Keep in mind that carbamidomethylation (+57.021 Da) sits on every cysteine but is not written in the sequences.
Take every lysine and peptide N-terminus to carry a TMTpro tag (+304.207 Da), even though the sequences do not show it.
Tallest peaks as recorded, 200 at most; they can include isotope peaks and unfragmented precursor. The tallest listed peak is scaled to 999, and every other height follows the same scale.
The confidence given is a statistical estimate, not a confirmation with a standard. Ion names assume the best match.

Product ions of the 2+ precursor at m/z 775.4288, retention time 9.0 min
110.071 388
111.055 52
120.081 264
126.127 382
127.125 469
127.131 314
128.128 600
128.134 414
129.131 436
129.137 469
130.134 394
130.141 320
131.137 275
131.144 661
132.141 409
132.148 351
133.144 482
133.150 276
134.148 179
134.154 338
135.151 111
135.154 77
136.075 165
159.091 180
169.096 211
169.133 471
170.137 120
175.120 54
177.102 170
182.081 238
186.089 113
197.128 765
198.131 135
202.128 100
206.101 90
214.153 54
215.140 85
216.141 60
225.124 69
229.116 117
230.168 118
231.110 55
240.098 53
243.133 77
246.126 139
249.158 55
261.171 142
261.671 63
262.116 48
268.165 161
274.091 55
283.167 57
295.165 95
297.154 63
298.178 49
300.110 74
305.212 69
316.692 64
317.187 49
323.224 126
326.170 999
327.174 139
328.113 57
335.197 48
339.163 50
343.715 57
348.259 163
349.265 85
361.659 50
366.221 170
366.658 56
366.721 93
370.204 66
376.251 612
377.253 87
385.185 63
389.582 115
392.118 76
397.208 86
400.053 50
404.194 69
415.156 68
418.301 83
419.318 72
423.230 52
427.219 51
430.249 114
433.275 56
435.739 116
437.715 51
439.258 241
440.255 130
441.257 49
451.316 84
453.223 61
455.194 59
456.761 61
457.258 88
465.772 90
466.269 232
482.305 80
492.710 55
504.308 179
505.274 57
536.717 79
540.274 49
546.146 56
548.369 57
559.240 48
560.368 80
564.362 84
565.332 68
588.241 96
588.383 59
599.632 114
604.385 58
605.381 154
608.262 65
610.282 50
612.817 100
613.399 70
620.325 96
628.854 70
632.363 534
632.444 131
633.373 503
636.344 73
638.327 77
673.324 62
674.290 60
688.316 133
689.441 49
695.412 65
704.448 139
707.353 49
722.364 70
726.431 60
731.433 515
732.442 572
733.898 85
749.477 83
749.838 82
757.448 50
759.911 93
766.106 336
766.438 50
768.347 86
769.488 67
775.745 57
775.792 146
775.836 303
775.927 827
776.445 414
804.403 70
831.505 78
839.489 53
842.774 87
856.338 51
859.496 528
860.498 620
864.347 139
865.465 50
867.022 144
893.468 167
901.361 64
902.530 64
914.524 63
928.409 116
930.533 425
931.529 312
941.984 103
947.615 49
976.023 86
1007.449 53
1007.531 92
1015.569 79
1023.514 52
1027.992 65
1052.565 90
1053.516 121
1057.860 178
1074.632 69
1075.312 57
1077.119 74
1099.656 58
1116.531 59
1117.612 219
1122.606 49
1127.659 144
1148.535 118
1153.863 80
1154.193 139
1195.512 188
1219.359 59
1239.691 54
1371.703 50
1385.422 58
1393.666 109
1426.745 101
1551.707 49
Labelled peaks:
- internal PVE, 326.170
- reporter ion, 131.144
- b1+, 376.251
- reporter ion, 128.128
- b3+, 632.363
- b5+, 859.496
- b4+, 731.433
- reporter ion, 133.144
- reporter ion, 127.125
- reporter ion, 129.137
- reporter ion, 129.131
- b6+, 930.533
- reporter ion, 128.134
- reporter ion, 132.141
- reporter ion, 130.134
- reporter ion, 126.127
- reporter ion, 132.148
- reporter ion, 134.154
- reporter ion, 130.141
- reporter ion, 127.131
- b6+ iso1, 931.529
- reporter ion, 133.150
- reporter ion, 131.137
- y1+, 182.081
- b2+, 504.308
- reporter ion, 134.148
- Y immonium, 136.075
- a1+, 348.259
- internal APV, 268.165
- internal PVE iso1, 327.174
- reporter ion, 135.151
- y5+, 620.325
- y2+, 295.165
- b1+ iso1, 377.253
- internal APVE, 397.208
- a1+ iso1, 349.265
- reporter ion, 135.154
- intact tag, 305.212
- a6+, 902.530
- internal QAP, 297.154
Candidates, best first: {"AQQVQAPVELY": 0.99}
PTMs: only the fixed ones
Precursor error: -2.7 ppm
Share of listed intensity explained: 41%
Cleavages seen: 8 of 10
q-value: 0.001
Peptide ends: one end was not made by the enzyme
Stretches of unproven order: P7-E9

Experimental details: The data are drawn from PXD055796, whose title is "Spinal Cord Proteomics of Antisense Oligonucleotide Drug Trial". Source organism: Homo sapiens. Recorded for this sample: run type: fraction series; material: spinal cord tissue; extract: high-pH reversed-phase peptide fraction; fraction: 62. The sample was digested using trypsin. MS2 spectra: HCD, acquired on Orbitrap Astral.